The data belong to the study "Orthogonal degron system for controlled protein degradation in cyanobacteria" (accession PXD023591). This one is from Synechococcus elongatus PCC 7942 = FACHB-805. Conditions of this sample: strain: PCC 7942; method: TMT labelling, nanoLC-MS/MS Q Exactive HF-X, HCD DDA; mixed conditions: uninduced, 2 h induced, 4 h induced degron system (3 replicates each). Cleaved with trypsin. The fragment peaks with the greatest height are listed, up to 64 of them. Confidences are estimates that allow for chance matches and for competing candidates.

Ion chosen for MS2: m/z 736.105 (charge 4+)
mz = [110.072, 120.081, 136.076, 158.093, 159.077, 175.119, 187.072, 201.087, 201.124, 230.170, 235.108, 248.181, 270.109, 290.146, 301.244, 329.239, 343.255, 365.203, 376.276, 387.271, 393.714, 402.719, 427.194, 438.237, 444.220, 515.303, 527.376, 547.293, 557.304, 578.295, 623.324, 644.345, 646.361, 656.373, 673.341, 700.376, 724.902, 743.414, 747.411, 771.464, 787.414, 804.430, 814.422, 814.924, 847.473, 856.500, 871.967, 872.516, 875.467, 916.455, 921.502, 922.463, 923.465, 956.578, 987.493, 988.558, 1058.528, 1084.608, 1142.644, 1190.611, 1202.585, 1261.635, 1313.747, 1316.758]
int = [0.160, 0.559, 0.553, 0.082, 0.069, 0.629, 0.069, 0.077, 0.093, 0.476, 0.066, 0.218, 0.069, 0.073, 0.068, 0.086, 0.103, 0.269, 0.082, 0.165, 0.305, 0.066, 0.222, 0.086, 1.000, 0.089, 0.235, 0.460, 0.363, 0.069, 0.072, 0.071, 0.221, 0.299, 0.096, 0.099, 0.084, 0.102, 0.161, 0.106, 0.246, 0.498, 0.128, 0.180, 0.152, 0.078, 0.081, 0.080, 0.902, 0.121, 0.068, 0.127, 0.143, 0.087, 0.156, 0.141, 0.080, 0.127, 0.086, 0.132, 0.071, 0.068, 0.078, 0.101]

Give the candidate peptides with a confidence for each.
(tmt)-TTDVTGAISDFTADDGSAAEMVIPGDR - very high

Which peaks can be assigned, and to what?
* 175.12 = y1+
* 290.15 = y2+
* 444.22 = y4+
* 557.30 = y5+
* 656.37 = y6+
* 787.41 = y7+
* 916.46 = y8+
* 987.49 = y9+
* 1058.53 = y10+
* 1202.59 = y12+
* 547.29 = b3+
* 646.36 = b4+
* 747.41 = b5+
* 804.43 = b6+
* 875.47 = b7+
* 988.56 = b8+
* 1190.61 = b10+
* 158.09 = y1-NH3+
* 427.19 = y4-NH3+
* 847.47 = a7+
* 159.08 = internal TG
* 187.07 = internal AD
* 201.09 = internal AE
* 201.12 = internal VT
* 270.11 = internal PGD
* 120.08 = imm(F)
* 230.17 = tag ion

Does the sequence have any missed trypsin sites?
It has none.